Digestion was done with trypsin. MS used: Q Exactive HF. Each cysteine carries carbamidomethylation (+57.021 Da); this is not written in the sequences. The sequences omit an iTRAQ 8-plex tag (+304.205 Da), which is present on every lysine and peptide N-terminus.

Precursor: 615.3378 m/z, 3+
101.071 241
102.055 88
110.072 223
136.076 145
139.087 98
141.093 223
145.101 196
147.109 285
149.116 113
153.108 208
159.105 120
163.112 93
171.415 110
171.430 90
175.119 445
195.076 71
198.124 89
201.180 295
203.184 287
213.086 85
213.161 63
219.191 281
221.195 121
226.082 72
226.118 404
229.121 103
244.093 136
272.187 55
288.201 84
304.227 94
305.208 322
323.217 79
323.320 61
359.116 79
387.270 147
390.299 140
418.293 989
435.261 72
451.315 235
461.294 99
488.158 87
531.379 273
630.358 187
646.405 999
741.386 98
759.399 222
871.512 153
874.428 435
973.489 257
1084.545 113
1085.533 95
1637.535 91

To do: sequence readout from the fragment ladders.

The precursor at m/z 615.3378, charge 3+, has a neutral mass of 1842.992 Da.

y series | from C-terminus | start H2O + H+ (19.018):
y1 175.119: +156.101 = R
y2 288.201: +113.082 = L/I
y3 387.270: +99.069 = V
y5 630.358: +243.088 = perhaps D + Q, or E + N, or G + W (order unknown)
y6 759.399: +129.041 = E
y7 874.428: +115.029 = D
y8 973.489: +99.061 = V
MH+ minus the last y ion: 870.51 = a gap (residues unknown)

Take a proton (1.007) as the start and read the b series from the N-terminus:
b1 418.293: +417.286 = L/I with the terminal +304.21
b2 531.379: +113.086 = L/I
b3 646.405: +115.026 = D
b5 871.512: +225.107 = perhaps P + Q (order unknown)

From these steps alone: LLD(225.107 Da)VDE(243.088 Da)VLR. L stands for leucine or isoleucine, which have the same mass.

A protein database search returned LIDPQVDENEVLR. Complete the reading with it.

Gap 225.107 -> PQ (225.111)
Gap 243.088 -> NE (243.086)
Whole peptide: calculated 1842.999 Da, measured 1842.992.

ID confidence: 99%
Marked peaks: 646.405 = b3, 418.293 = b1, 175.119 = y1, 874.428 = y7, 226.118 = int PQ, 531.379 = b2, 973.489 = y8, 101.071 = imm Q, 759.399 = y6, 630.358 = y5, 871.512 = b5, 387.270 = y3, 390.299 = a1, 244.093 = int EN, 1084.545 = y9-NH3, 741.386 = y6-H2O, 198.124 = int PQ-CO, 102.055 = imm E, 488.158 = int DENE, 213.086 = int DP, 288.201 = y2, 359.116 = int DEN, 226.082 = int EN-H2O, 213.161 = int VL